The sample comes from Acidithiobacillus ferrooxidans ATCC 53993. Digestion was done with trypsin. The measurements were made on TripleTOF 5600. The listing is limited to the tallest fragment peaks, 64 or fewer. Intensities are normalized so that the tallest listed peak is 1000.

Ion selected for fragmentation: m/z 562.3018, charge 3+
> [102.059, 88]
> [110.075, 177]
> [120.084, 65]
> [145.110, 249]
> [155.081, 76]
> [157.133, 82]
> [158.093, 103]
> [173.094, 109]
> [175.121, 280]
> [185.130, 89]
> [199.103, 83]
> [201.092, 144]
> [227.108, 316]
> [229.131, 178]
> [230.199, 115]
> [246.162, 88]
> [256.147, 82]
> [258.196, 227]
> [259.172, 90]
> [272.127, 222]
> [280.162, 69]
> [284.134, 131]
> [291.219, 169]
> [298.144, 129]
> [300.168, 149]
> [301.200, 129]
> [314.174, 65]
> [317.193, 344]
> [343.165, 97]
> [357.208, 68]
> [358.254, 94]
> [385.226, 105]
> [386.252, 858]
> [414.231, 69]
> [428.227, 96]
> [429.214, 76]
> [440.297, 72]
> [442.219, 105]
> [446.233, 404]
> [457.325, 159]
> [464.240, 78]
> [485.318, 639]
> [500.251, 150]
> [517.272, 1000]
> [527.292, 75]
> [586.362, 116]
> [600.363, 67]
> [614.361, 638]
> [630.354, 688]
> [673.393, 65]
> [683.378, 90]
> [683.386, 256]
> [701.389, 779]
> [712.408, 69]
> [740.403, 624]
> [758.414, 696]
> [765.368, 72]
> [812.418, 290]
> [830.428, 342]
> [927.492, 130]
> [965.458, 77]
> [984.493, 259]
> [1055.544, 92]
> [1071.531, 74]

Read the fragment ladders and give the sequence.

The precursor sits at m/z 562.3018 with charge 3+, so the neutral mass is 1683.884 Da.

Reading the y ions from the C-terminus, with water plus a proton (19.018) as the start:
y1 175.121: +156.103 = R
y3 317.193: +142.072 = perhaps A + A
y4 446.233: +129.040 = E
y5 517.272: +71.039 = A
y6 630.354: +113.082 = L/I
y8 830.428: +200.074 = possibly A + E (order not shown)
y9 927.492: +97.064 = P
y11 1071.531: +144.039 = possibly G + S (order not shown)
Between the last y ion and the whole peptide (MH+): 613.36 = an unread stretch

b fragments, read from the N-terminus, starting with one proton (1.007):
b1 258.196: +257.189 = L/I with the terminal +144.10
b2 386.252: +128.056 = Q
b3 485.318: +99.066 = V
b4 614.361: +129.043 = E
b5 701.389: +87.028 = S
b6 758.414: +57.025 = G
b8 984.493: +226.079 = possibly E + P (order not shown)
b9 1055.544: +71.051 = A

Across the two ladders, b 984.493 to the complement of y 830.428: 129.02 = E

From these steps alone: (itraq4)-LQVESGPEALAE<142.072>R. Mass does not tell L from I, so L stands for either.

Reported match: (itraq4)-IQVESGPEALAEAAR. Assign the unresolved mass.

AA accounts for the 142.072 gap (calc. 142.074).
The whole peptide comes to 1683.891 Da, against 1683.884 measured.

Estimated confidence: very strong
Peak labels: 175.121 is y1, 317.193 is y3, 446.233 is y4, 517.272 is y5, 630.354 is y6, 830.428 is y8, 927.492 is y9, 464.240 is y9^2, 1071.531 is y11, 258.196 is b1, 386.252 is b2, 485.318 is b3, 614.361 is b4, 701.389 is b5, 758.414 is b6, 984.493 is b8, 1055.544 is b9, 158.093 is y1-NH3, 229.131 is y2-NH3, 300.168 is y3-NH3, 428.227 is y4-H2O, 429.214 is y4-NH3, 500.251 is y5-NH3, 812.418 is y8-H2O, 683.386 is b5-H2O, 740.403 is b6-H2O, 230.199 is a1, 358.254 is a2, 457.325 is a3, 586.362 is a4, 673.393 is a5, 155.081 is int GP, 157.133 is int AL-CO, 185.130 is int AL, 145.110 is intact tag